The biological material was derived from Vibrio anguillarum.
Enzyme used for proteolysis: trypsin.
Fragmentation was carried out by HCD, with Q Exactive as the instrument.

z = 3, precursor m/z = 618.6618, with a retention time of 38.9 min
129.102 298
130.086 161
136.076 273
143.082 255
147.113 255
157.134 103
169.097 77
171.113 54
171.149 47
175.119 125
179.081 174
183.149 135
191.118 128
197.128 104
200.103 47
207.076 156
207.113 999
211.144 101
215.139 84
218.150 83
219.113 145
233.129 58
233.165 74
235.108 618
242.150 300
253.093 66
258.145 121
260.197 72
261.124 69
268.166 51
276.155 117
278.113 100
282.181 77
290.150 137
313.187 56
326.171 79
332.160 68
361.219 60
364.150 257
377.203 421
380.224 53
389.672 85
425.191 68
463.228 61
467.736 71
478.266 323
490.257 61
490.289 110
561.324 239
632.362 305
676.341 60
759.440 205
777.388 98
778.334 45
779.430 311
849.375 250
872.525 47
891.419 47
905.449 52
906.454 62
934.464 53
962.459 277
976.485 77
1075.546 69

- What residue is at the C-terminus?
  Lysine [K].

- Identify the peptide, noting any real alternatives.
  LPLDHEEGAIFAAITEK (high, 99%)

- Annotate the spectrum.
  y1-H2O (129.10); y1-NH3 (130.09); y1 (147.11); a2 (183.15); b2 (211.14); int GAI (242.15); y2-H2O (258.15); y2 (276.16); int FAA (290.15); int PLD (326.17); y3 (377.20); int PLDH (463.23); y4 (490.29); y5 (561.32); y6 (632.36); y7 (779.43); b8 (891.42); a9 (934.46); b9 (962.46); b10 (1075.55)